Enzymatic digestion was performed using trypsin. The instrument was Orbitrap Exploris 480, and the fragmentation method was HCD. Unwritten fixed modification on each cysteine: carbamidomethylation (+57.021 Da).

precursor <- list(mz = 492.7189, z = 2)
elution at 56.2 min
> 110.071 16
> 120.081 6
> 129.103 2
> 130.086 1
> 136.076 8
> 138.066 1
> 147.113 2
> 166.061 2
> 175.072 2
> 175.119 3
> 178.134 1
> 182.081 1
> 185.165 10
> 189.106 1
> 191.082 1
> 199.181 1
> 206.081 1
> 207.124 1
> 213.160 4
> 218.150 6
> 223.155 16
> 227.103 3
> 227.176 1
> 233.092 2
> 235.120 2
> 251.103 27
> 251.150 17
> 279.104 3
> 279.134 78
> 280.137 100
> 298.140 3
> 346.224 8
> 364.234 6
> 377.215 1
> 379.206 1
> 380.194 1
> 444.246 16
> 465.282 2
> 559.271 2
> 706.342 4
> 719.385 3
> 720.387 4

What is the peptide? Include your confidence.
DYFDPEAK
Match probability: 0.98

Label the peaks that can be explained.
y_1 147.11, y_2 218.15, y_4 444.25, y_5 559.27, y_5(2+) 280.14, y_6 706.34, y_1-H2O 129.10, y_1-NH3 130.09, a_2 251.10, int. PE 227.10, int. PEA 298.14, imm F 120.08, imm Y 136.08

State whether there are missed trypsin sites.
Count: 0.